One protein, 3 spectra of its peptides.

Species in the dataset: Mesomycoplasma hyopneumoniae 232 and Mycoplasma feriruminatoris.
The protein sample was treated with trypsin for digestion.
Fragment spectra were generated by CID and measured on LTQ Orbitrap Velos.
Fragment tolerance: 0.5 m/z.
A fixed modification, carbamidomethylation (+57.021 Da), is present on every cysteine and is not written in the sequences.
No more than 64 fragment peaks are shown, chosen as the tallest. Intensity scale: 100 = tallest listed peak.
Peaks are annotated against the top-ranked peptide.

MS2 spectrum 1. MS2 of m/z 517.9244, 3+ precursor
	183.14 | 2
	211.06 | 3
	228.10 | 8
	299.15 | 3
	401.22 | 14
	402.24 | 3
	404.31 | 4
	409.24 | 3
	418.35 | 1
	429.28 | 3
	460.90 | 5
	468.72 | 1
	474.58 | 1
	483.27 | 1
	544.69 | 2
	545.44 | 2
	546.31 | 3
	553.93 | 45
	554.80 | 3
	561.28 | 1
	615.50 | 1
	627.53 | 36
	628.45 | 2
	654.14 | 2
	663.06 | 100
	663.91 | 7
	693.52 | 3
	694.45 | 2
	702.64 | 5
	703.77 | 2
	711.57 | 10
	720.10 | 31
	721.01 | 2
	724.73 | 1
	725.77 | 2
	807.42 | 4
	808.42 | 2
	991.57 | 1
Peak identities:
- 409.24: y3 +FDK
- 546.31: y4 +H
- 807.42: y6 +NF
- 404.31: y6^2+
- 460.90: y7^2+ +L
- 991.57: y8 +A
- 553.93: y9^2+ +D
- 627.53: y10^2+ +F
- 663.06: y11^2+ +A
- 720.10: y12^2+ +N
- 228.10: b2 +LN
- 299.15: b3 +A
- 561.28: b5 +FD
- 711.57: y12-NH3^2+
- 211.06: b2-NH3
- 429.28: b4-NH3
- 808.42: y6 isotope
Best match: LNAFDALNFHFDK 99%

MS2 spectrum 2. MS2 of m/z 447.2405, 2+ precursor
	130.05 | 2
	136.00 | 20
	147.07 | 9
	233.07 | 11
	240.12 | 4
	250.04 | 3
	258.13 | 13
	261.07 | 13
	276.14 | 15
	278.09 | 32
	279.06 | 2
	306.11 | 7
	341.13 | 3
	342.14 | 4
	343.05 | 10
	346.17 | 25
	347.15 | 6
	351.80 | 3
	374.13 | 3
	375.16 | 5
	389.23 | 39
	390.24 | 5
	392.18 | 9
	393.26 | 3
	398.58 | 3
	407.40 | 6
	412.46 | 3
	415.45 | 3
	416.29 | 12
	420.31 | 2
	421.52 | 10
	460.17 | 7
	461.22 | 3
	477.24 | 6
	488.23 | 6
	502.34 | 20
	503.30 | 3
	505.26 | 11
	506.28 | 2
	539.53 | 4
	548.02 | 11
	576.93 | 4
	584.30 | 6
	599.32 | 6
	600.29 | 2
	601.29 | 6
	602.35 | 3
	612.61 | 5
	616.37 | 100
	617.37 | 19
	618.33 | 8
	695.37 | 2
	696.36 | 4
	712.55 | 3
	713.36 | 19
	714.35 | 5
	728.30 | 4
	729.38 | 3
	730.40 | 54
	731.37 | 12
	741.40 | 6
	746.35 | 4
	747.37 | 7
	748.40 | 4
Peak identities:
- 147.07: y1 +K
- 276.14: y2 +E
- 389.23: y3 +L
- 502.34: y4 +I
- 616.37: y5 +N
- 730.40: y6 +N
- 278.09: b2 +YN
- 392.18: b3 +N
- 505.26: b4 +I
- 618.33: b5 +L
- 747.37: b6 +E
- 130.05: y1-NH3
- 258.13: y2-H2O
- 599.32: y5-NH3
- 713.36: y6-NH3
- 261.07: b2-NH3
- 374.13: b3-H2O
- 375.16: b3-NH3
- 488.23: b4-NH3
- 601.29: b5-NH3
- 250.04: a2
- 477.24: a4
- 390.24: y3 isotope
- 393.26: b3 isotope
- 503.30: y4 isotope
- 506.28: b4 isotope
- 602.35: b5-NH3 isotope
- 617.37: y5 isotope
- 714.35: y6-NH3 isotope
- 731.37: y6 isotope
- 748.40: b6 isotope
Best match: YNNILEK 99%

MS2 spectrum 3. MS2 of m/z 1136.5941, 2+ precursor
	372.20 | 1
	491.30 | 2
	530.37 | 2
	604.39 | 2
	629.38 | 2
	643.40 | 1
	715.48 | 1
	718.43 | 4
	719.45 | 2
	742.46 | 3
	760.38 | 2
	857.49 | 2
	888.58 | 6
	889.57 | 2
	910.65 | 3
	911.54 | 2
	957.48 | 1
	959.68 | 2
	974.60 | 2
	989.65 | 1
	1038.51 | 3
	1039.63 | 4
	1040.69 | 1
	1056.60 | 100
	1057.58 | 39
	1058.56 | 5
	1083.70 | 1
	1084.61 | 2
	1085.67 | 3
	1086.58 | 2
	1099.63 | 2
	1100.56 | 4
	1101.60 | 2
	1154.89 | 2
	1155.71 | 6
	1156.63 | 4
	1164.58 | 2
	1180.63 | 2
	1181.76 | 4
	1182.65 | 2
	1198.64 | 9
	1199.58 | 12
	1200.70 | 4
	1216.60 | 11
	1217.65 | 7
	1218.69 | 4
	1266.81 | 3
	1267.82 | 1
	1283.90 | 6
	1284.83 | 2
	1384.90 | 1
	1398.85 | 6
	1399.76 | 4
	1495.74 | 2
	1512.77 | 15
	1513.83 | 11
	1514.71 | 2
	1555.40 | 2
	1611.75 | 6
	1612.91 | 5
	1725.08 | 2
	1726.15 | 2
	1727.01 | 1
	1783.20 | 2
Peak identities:
- 491.30: y4
- 604.39: y5 +L
- 718.43: y6 +N
- 888.58: y8 +GL
- 1056.60: y10 +PA
- 1155.71: y11 +V
- 1283.90: y12 +Q
- 1398.85: y13 +D
- 1512.77: y14 +N
- 1611.75: y15 +V
- 1725.08: y16 +L
- 760.38: b7
- 1216.60: b11
- 1038.51: y10-H2O
- 1039.63: y10-NH3
- 1266.81: y12-NH3
- 742.46: b7-H2O
- 1099.63: b10-H2O
- 1100.56: b10-NH3
- 1198.64: b11-H2O
- 1199.58: b11-NH3
- 719.45: y6 isotope
- 889.57: y8 isotope
- 1040.69: y10-NH3 isotope
- 1057.58: y10 isotope
- 1101.60: b10-NH3 isotope
- 1156.63: y11 isotope
- 1200.70: b11-NH3 isotope
- 1217.65: b11 isotope
- 1267.82: y12-NH3 isotope
- 1284.83: y12 isotope
- 1399.76: y13 isotope
- 1513.83: y14 isotope
- 1612.91: y15 isotope
- 1726.15: y16 isotope
Best match: LEGTFLVNDQVPAGLNLTQDK 99%

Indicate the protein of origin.
Lppt protein (mhp384, Q600S0, Mesomycoplasma hyopneumoniae).

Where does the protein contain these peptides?
LNAFDALNFHFDK (82-94), LEGTFLVNDQVPAGLNLTQDK (396-416), YNNILEK (944-950).

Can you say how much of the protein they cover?
Coverage: 41 of 957 residues, 4%.